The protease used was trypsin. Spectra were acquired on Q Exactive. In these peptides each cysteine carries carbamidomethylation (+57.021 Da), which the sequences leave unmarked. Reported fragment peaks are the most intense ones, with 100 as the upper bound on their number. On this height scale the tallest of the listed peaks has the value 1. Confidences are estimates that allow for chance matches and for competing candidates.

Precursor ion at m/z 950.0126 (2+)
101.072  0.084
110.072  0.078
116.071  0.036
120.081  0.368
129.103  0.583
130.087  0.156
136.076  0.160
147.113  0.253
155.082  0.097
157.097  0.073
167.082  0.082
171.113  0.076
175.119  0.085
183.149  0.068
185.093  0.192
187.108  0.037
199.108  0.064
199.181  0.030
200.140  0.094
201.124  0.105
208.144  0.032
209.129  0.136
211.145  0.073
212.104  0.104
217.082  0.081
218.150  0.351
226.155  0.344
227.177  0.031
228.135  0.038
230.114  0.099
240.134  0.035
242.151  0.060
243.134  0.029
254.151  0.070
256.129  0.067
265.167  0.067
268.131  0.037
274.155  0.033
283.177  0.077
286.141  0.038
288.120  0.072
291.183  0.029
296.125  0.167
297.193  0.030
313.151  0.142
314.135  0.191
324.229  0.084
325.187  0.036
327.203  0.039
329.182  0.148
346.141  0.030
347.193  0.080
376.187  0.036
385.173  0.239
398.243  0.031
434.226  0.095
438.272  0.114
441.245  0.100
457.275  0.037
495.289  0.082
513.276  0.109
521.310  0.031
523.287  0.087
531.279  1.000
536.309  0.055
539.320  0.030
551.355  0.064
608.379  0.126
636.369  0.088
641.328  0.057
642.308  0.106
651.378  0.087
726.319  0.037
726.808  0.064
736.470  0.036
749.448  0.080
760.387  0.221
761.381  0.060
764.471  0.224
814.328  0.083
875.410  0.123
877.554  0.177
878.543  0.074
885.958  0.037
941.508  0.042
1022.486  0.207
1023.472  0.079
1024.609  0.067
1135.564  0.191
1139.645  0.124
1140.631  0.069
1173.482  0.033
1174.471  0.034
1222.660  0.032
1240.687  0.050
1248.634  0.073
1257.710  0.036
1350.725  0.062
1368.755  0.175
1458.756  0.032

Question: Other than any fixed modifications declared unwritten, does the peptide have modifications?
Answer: None to report.

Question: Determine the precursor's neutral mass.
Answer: 1898.011 Da, the result of (m/z minus 1.00728) times 2.

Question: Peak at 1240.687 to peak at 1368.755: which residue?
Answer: The residue matching the gap of 128.068 is glutamine (Q), residue mass 128.059.

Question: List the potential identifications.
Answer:
  KPTGGPLLLFDTQPSEAK (prob. 0.99)

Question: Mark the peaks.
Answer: y5 (531.279), y1-H2O (129.103), imm(F) (120.081), y2 (218.150), b2 (226.155), y1 (147.113), int(PSEA) (385.173), b8 (764.471), y7 (760.387), y9 (1022.486), int(PS) (185.093), int(PSE) (314.135), y10 (1135.564), b9 (877.554), b13 (1368.755), int(PSE-H2O) (296.125), y1-NH3 (130.087), y3-H2O (329.182), int(QPS) (313.151), b2-NH3 (209.129), b11 (1139.645), y8 (875.410), y5-H2O (513.276), y6-NH3 (642.308), y2-NH3 (201.124), int(GGP) (212.104), b5 (441.245), int(TQ) (230.114), int(GP) (155.082), y4 (434.226), y2-H2O (200.140), int(PTGGPL) (523.287), b7 (651.378), imm(Q) (101.072), int(PLL) (324.229), int(PS-H2O) (167.082), int(DT) (217.082), y3 (347.193), int(PT-CO) (171.113), int(PS-CO) (157.097), int(PL) (211.145), y11 (1248.634), int(SEA) (288.120), int(PL-CO) (183.149), b10 (1024.609), int(PTG) (256.129), int(PT) (199.108), b13-H2O (1350.725), y6-H2O (641.328), b12 (1240.687), parent-NH3(2+) (941.508), b3 (327.203), y17(2+) (885.958), a8 (736.470), int(GGPL) (325.187), int(LFD) (376.187), b2-H2O (208.144), int(LL) (227.177), int(LL-CO) (199.181)

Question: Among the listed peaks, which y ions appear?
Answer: y1, y2, y3, y4, y5, y7, y8, y9, y10, y11 and y17.

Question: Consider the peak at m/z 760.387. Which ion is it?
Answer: Assignment for m/z 760.387: y7, i.e. the last 7 residues (TQPSEAK), charge 1+.